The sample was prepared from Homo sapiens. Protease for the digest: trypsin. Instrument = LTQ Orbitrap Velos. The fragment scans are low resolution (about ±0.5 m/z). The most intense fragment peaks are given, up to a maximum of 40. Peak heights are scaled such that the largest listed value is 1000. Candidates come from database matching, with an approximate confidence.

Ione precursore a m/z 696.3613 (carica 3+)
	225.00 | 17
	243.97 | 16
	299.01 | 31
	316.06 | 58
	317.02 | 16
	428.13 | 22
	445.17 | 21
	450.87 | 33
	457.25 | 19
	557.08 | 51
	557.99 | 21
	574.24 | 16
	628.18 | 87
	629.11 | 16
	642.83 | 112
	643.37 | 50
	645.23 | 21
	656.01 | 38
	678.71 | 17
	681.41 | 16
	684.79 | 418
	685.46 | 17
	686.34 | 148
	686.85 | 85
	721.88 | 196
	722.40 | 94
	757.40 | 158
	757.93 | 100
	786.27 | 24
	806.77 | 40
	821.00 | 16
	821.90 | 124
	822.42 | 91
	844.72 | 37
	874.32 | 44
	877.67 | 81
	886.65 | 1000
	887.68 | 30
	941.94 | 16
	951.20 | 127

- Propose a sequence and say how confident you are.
  WEEEAASGLLTSLKDNVPK
Confidence: 99%
Other candidates: n/a

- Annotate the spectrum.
  316.06 (b2), 445.17 (b3), 450.87 (y8(2+)), 574.24 (b4), 642.83 (y12(2+)), 645.23 (b5), 686.34 (y13(2+)), 721.88 (y14(2+)), 757.40 (y15(2+)), 821.90 (y16(2+)), 877.67 (y17-H2O(2+)), 886.65 (y17(2+)), 951.20 (y18(2+))

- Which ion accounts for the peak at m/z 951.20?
  Ion: y18(2+). m/z: 951.20. Corresponds to the last 18 residues (EEEAASGLLTSLKDNVPK), charge 2+.

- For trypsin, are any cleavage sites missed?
  Yes: after K14 (1 in all).

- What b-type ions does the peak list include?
  b2, b3, b4 and b5.

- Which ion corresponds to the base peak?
  The peak at m/z 886.65 is y17(2+): the last 17 residues (EEAASGLLTSLKDNVPK), charge 2+.